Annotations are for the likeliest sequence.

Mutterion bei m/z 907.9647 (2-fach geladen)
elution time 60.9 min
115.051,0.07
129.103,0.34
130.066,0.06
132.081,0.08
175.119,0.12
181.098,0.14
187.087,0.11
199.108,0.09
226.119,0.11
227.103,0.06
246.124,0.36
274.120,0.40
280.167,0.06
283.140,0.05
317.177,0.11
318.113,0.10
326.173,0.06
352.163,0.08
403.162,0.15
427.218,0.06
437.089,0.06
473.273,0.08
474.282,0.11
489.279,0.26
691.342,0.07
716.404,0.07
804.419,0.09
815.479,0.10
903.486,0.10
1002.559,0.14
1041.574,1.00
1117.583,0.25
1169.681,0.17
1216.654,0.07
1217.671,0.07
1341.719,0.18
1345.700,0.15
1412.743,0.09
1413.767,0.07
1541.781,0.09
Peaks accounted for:
y8	1041.574
b2	274.120
a2	246.124
y11	1341.719
y9	1169.681
b3	403.162
y1	175.119
y3	474.282
y6	815.479
y12	1412.743
int(PE-CO)	199.108
y13	1541.781
y5	716.404
int(PEV)	326.173
int(PE)	227.103
Interpretation: SWEAGDKPEVLELWR
ID confidence: confident, 99%
Modifications: none
Monoisotopic mass: 1813.8999 Da
Precursor error: +8.2 ppm
Explained intensity: 52%
Bond coverage: 9 of 14
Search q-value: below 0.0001
Neutral mass: 1813.915 Da
Residues whose order the peaks leave open: S1-W2, G5-D6, P8-E9, L11-E12, L13-W14
Another precursor seems to contribute: GNPTVEVDVVLSDGSLGR/2 at m/z 907.47, with y5 489.279, y7 691.342, y8 804.419, y9 903.486, y10 1002.559, y11 1117.583, y12 1216.654, y13 1345.700

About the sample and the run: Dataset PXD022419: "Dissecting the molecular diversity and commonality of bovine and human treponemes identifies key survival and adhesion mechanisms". Experimental condition: material: cell pellet. Cleaved with trypsin. Note that the instrument was Q Exactive.